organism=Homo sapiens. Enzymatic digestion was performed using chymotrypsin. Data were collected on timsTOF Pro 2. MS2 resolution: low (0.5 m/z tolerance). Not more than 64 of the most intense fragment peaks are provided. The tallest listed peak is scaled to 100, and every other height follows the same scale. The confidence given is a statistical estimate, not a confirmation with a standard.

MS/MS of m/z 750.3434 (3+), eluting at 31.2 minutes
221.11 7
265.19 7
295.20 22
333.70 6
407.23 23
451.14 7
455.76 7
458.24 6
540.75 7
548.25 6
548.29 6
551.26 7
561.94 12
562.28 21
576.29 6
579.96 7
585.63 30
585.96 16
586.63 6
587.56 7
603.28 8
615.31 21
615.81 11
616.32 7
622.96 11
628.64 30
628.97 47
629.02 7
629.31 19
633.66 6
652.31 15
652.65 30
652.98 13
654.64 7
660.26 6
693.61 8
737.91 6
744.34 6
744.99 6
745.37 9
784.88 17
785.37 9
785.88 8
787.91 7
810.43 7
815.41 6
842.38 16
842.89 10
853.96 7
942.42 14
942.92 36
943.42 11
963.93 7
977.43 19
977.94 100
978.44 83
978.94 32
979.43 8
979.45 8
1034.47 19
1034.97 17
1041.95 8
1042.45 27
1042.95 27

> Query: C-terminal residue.
Y, that is, tyrosine.

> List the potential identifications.
RGSIHDFPGFDPNQDAEALY, 99%

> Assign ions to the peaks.
295.20 → y2
551.26 → b5
333.70 → b6^2
407.23 → b7^2
455.76 → b8^2
615.31 → b11^2
784.88 → b14^2
842.38 → b15^2
562.28 → b15^3
585.63 → b16^3
942.42 → b17^2
628.97 → b17^3
977.94 → b18^2
652.65 → b18^3
1034.47 → b19^2
548.25 → y5-18

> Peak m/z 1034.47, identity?
m/z 1034.47 is assigned as b19^2, that is, the first 19 residues (RGSIHDFPGFDPNQDAEAL), charge 2+.

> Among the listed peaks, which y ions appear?
y2.

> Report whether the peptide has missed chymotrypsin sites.
The sequence shows 2: after F10 and L19.